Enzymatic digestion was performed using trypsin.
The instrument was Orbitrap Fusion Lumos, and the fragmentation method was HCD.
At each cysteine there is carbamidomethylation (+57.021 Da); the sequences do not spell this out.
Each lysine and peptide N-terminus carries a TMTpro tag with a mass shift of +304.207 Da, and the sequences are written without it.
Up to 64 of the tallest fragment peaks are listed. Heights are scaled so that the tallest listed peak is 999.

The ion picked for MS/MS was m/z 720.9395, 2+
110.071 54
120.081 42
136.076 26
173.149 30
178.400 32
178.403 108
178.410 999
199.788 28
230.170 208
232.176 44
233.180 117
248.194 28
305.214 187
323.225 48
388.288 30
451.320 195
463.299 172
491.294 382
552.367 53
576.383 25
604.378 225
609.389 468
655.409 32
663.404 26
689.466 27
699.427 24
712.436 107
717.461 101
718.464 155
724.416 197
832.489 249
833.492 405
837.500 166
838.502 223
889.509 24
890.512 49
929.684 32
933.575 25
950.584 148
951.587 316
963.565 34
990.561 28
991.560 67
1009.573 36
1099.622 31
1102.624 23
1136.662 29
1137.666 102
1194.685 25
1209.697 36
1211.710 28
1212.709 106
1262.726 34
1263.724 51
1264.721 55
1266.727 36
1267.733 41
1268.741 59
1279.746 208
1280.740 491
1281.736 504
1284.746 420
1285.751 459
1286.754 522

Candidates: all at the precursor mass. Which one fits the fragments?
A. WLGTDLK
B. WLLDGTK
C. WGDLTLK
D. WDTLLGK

B.

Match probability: 0.99
Matched peaks:
y3 609.389
b1 491.294
b4 832.489
b2 604.378
y4 724.416
y1 451.320
tag ion 305.214
a1 463.299
y5 837.500
y6 950.584
b3 717.461
y2 552.367
b6 990.561
a3 689.466
a2 576.383
b5 889.509